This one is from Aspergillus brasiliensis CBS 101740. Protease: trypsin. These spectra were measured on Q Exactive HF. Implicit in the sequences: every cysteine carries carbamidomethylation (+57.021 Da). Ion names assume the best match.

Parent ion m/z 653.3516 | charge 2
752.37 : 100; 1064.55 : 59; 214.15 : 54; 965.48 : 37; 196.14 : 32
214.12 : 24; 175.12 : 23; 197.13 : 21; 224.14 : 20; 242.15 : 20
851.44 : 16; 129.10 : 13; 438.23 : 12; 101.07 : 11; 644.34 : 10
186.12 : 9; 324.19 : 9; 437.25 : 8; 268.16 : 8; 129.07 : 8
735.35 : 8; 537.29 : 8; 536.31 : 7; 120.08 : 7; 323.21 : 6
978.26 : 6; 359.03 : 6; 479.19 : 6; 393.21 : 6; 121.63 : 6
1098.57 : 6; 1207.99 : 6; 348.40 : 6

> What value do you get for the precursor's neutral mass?
Using (m/z − 1.00728) × 2, the mass is 1304.689 Da.

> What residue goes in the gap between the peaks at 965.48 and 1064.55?
The step is 99.07; valine (V) has residue mass 99.07 and matches it.

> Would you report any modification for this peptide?
No, nothing to report.

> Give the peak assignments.
y1 (175.12) | y6 (752.37) | y7 (851.44) | y8 (965.48) | y9 (1064.55) | b2 (242.15) | y6-NH3 (735.35) | b2-H2O (224.14) | b3-H2O (323.21) | b3-NH3 (324.19) | b4-H2O (437.25) | b4-NH3 (438.23) | b5-H2O (536.31) | a1 (101.07) | a2 (214.15) | prec-H2O 2+ (644.34) | int. VN-CO (186.12) | int. VP (197.13) | int. VN (214.12) | int. PSYM (479.19)

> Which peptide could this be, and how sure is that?
QIVNVPSYMVR (99%)

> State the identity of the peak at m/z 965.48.
m/z 965.48, ion y8, the last 8 residues (NVPSYMVR), charge 1+.

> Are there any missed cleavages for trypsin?
It has none.

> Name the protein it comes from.
Uncharacterized protein (ASPBRDRAFT_37783, A0A1L9UUU8), residues 139 to 149.

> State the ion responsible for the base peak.
m/z 752.37 is y6: the last 6 residues (PSYMVR), charge 1+.